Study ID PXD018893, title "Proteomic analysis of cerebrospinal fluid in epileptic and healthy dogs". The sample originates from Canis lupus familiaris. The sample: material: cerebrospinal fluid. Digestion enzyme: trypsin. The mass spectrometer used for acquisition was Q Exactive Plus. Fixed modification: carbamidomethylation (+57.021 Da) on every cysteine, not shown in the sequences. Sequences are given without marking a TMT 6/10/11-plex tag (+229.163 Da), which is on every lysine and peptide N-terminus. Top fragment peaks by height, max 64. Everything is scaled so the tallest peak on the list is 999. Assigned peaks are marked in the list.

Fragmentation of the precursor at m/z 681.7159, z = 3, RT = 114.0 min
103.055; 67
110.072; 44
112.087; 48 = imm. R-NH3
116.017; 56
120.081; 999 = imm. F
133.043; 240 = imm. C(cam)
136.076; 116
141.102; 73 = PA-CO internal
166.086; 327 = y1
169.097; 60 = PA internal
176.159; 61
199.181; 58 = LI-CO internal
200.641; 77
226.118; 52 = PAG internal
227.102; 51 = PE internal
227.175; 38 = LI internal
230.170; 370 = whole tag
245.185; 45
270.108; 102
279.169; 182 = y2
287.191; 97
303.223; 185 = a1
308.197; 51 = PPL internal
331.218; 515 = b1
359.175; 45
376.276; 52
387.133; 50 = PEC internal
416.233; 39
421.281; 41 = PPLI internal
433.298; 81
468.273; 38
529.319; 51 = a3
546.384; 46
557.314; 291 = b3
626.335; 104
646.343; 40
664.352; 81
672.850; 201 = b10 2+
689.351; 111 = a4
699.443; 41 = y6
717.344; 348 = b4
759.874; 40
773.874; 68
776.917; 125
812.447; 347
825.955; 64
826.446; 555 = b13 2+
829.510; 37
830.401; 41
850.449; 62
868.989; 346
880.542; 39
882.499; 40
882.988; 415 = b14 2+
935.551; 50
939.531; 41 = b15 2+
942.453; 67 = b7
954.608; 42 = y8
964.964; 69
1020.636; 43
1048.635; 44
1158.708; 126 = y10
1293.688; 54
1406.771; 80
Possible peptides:
1) TPECPAGFVRPPLIIF | 99%
Modifications: only the fixed ones | Calculated mass: 2042.1226 Da | Error: +1.6 ppm | Matched intensity: 67% | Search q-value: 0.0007 | Protein match: Autotaxin (ENPP2, A0A8C0YTW1) | Taxon: Canis lupus | Neutral mass: 2042.126 Da